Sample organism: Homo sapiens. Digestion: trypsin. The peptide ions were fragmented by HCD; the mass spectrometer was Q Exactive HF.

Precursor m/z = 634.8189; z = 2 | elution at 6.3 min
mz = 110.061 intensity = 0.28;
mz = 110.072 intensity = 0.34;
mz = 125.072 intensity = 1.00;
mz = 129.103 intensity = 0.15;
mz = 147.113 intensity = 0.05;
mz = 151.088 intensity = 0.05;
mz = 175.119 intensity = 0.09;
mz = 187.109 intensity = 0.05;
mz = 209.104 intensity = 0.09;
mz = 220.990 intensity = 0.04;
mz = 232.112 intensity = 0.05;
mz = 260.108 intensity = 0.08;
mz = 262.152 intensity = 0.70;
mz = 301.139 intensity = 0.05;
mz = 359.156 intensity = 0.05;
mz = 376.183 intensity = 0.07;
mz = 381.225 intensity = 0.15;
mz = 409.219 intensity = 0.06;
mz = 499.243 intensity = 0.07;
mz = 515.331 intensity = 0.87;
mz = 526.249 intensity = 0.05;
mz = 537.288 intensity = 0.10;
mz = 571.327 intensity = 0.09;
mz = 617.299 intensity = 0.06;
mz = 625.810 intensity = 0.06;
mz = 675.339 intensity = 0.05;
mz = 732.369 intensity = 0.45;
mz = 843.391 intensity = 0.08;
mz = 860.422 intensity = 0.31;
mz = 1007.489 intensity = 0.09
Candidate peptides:
1. ISAHQGAQVDSR [0.99]
PTMs: none | Molecular formula: C51H85N19O19 | Monoisotopic mass: 1267.6269 Da | Precursor mass error: -2.9 ppm | Backbone bonds with an ion: 6 of 11 | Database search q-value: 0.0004 | Source protein: Tight junction protein ZO-3 (TJP3, O95049) | Species: Homo sapiens
Identified fragments:
175.119	y1
262.152	y2
675.339	y6
732.369	y7
860.422	y8
499.243	y9^2+
409.219	b4
537.288	b5
1007.489	b10
843.391	y8-NH3
526.249	y10-NH3^2+
381.225	a4
625.810	p-H2O^2+
209.104	AH internal
110.072	immonium H